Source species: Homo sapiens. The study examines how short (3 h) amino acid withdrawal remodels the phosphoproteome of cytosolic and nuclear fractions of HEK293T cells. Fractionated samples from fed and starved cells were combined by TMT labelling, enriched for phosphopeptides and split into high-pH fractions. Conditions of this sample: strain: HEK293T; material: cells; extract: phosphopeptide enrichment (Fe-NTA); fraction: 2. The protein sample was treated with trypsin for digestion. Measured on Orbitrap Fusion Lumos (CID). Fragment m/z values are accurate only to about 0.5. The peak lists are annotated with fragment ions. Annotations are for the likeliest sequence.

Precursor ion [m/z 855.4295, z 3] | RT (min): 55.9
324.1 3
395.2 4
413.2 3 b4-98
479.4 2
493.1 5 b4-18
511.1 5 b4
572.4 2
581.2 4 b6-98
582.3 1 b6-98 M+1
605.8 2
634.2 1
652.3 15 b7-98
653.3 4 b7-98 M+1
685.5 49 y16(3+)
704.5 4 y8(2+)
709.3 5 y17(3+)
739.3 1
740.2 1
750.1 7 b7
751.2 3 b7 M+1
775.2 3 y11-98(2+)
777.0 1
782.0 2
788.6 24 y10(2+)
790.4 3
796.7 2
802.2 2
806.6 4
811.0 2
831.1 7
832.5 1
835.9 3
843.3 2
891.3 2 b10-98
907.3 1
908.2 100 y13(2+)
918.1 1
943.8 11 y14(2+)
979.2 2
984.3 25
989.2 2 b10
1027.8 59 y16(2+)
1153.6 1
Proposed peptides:
1) [Acetyl]-S[Phospho]ETAPAAPAAPAPAEK[TMT6plex]T[Phospho]PVK[TMT6plex] (45%)
2) [Acetyl]-SET[Phospho]APAAPAAPAPAEK[TMT6plex]T[Phospho]PVK[TMT6plex] (40%)
Source protein: Histone H1.4 (H1-4, P10412) | Position in protein: 2-21 | Organism: Homo sapiens